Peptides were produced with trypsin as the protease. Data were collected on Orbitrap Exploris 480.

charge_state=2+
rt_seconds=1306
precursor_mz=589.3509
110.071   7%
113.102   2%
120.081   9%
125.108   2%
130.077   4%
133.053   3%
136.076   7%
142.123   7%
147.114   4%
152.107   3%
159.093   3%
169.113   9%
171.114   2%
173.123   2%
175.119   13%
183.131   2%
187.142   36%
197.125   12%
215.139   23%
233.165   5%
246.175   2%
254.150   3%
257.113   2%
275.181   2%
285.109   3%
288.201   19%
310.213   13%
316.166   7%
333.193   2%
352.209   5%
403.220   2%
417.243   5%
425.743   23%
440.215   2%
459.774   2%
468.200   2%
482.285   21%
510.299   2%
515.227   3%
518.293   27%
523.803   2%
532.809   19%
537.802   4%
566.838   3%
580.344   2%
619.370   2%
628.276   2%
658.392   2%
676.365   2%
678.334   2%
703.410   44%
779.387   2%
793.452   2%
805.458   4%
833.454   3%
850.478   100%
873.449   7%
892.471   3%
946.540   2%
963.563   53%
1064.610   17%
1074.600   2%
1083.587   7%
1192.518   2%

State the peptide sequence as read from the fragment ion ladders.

Given a precursor m/z of 589.3509 and a charge of 2+, the neutral mass equals 1176.687 Da.

We read the y series from the C-terminus, starting from water plus a proton (19.018):
y1 175.119: +156.101 = R
y2 288.201: +113.082 = L/I
y3 417.243: +129.042 = E
y4 518.293: +101.050 = T
y5 703.410: +185.117 = K(+57.02)
y6 850.478: +147.068 = F
y7 963.563: +113.085 = L/I
y8 1064.610: +101.047 = T
Step from the final y ion to the whole peptide (MH+): 113.08 = L/I

The matched peptide reads LTIFK[Carbamidomethyl]TELR and has a calculated mass of 1176.687 Da. These steps cannot tell L from I.

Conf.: fairly high
Ion assignments: 120.08 -> imm(F); 175.12 -> y(1); 187.14 -> a(2); 215.14 -> b(2); 288.20 -> y(2); 310.21 -> b(3)-18; 333.19 -> internal-FK[Carbamidomethyl]; 352.21 -> y(5)^2; 417.24 -> y(3); 425.74 -> y(6)^2; 482.29 -> y(7)^2; 518.29 -> y(4); 523.80 -> y(8)-18^2; 532.81 -> y(8)^2; 580.34 -> precursor-18^2; 703.41 -> y(5); 833.45 -> y(6)-17; 850.48 -> y(6); 946.54 -> y(7)-17; 963.56 -> y(7); 1064.61 -> y(8)